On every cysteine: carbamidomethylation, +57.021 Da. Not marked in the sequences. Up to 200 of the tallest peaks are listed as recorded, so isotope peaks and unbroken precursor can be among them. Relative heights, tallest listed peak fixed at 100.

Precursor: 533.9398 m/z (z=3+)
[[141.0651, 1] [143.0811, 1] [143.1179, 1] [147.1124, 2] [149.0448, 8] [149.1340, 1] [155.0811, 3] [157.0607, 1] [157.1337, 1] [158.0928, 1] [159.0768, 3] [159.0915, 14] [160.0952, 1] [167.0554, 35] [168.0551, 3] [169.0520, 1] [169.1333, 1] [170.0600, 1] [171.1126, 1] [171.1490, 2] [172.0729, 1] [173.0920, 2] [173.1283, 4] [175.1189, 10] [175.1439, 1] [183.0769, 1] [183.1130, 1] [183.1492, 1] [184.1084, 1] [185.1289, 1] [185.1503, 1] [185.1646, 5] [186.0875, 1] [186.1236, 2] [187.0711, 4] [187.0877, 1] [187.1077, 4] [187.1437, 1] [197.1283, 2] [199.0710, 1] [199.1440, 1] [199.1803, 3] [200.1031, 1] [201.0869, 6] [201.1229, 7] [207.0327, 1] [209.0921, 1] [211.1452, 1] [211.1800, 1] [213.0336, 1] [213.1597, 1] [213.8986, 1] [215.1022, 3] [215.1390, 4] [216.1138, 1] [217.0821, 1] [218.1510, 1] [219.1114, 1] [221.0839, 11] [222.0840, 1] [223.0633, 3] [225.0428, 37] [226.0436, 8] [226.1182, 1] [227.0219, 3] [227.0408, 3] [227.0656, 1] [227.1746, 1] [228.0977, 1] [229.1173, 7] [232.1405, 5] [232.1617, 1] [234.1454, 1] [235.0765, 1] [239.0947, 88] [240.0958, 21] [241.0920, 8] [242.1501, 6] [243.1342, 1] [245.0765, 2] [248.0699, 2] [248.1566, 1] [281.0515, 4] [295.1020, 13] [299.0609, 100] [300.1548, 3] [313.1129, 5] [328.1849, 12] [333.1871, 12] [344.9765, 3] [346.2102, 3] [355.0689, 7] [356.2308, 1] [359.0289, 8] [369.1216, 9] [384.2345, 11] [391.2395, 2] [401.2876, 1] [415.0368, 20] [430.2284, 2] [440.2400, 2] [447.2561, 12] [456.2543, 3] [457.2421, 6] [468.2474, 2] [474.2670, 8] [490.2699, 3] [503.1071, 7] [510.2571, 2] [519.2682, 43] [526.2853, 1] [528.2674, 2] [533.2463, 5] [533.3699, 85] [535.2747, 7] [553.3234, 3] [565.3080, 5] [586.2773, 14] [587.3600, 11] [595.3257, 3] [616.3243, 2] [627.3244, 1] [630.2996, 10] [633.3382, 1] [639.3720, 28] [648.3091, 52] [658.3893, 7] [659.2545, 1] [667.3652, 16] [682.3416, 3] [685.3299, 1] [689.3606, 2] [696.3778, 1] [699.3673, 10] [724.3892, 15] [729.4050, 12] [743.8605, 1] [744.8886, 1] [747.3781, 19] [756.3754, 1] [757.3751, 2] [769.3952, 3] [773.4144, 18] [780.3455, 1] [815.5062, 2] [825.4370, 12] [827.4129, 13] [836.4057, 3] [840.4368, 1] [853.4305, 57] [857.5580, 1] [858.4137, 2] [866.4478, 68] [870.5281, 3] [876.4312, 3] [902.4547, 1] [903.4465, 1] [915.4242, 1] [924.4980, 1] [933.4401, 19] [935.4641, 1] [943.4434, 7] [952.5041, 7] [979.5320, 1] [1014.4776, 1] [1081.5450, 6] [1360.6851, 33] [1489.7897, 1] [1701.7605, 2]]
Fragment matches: y1-NH3 158.0928, imm. W 159.0915, imm. W iso1 160.0952, y1 175.1189, b3-NH3++ 184.1084, y2 232.1405, y3 333.1871, b3 384.2345, y4 519.2682, precursor-NH3+++ 528.2674, y5-H2O 630.2996, a5 639.3720, y5 648.3091, b5 667.3652, b6 724.3892, y12++ 743.8605, y6 747.3781, a7 825.4370, b7-NH3 836.4057, b7 853.4305, y7-H2O 858.4137, y7 876.4312, y8-H2O 915.4242, y8 933.4401, b8-NH3 935.4641, b8 952.5041, b9 1081.5450
Candidate sequences:
- IRNPWGEVEWTGR: 99%
Modified residues: none
Molecular formula: C72H106N22O20
Precursor mass error: +1.4 ppm
Species: Homo sapiens

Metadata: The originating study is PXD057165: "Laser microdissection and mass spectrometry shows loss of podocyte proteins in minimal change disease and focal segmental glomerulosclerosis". Sample source (organism): Homo sapiens. Sample details: material: kidney glomeruli (laser-microdissected, FFPE biopsy); clinical group: membranous nephropathy. The sample was digested using trypsin. Acquisition was done on Q Exactive.